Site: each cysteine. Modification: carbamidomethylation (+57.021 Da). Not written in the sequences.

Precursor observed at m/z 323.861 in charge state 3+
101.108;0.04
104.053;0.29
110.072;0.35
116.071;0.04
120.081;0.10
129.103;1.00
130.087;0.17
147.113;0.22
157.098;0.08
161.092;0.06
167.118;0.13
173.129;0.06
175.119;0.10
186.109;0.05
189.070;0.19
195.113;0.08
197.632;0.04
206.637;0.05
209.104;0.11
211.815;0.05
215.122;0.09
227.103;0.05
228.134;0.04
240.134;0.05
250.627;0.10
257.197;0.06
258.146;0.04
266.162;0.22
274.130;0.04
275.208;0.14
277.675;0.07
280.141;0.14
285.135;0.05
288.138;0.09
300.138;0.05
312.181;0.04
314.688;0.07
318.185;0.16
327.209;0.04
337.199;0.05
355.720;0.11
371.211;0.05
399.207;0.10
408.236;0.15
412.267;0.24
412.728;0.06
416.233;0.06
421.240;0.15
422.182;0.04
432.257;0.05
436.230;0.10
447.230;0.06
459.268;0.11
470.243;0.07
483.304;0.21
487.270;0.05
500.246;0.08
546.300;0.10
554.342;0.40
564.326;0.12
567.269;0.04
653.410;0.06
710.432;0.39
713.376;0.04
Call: KMGVAAHKK 0.99
Modifications: none | Chemical formula: C42H76N14O10S | Theoretical neutral mass: 968.5590 Da | Explained intensity: 73% | Backbone bonds with an ion: 8 of 8 | Protein match: Protein S100-A8 (S100A8, P05109)
Ions assigned:
101.108;0.04 = a1
104.053;0.29 = imm. M
110.072;0.35 = imm. H
116.071;0.04 = unassigned
120.081;0.10 = unassigned
129.103;1.00 = y1-H2O
130.087;0.17 = y1-NH3
147.113;0.22 = y1
157.098;0.08 = internal GV
161.092;0.06 = unassigned
167.118;0.13 = unassigned
173.129;0.06 = unassigned
175.119;0.10 = unassigned
186.109;0.05 = unassigned
189.070;0.19 = internal MG
195.113;0.08 = unassigned
197.632;0.04 = unassigned
206.637;0.05 = y3++
209.104;0.11 = internal AH
211.815;0.05 = unassigned
215.122;0.09 = unassigned
227.103;0.05 = unassigned
228.134;0.04 = internal GVA
240.134;0.05 = unassigned
250.627;0.10 = unassigned
257.197;0.06 = y2-H2O
258.146;0.04 = unassigned
266.162;0.22 = internal HK
274.130;0.04 = unassigned
275.208;0.14 = y2
277.675;0.07 = y5++
280.141;0.14 = internal AAH
285.135;0.05 = unassigned
288.138;0.09 = internal MGV
300.138;0.05 = b3-NH3
312.181;0.04 = unassigned
314.688;0.07 = unassigned
318.185;0.16 = precursor-NH3+++
327.209;0.04 = y6++
337.199;0.05 = internal AHK
355.720;0.11 = y7++
371.211;0.05 = unassigned
399.207;0.10 = b4-NH3
408.236;0.15 = internal AAHK
412.267;0.24 = y3
412.728;0.06 = y8-NH3++
416.233;0.06 = b4
421.240;0.15 = y8++
422.182;0.04 = unassigned
432.257;0.05 = unassigned
436.230;0.10 = unassigned
447.230;0.06 = unassigned
459.268;0.11 = unassigned
470.243;0.07 = b5-NH3
483.304;0.21 = y4
487.270;0.05 = b5
500.246;0.08 = unassigned
546.300;0.10 = unassigned
554.342;0.40 = y5
564.326;0.12 = unassigned
567.269;0.04 = unassigned
653.410;0.06 = y6
710.432;0.39 = y7
713.376;0.04 = unassigned

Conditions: Sample species: Homo sapiens. Sample details: material: stimulated saliva; extract: LysC and trypsin digest; method: nano-LC C18 reversed phase, Q Exactive HF, top12 DDA HCD. Fragmentation technique: HCD.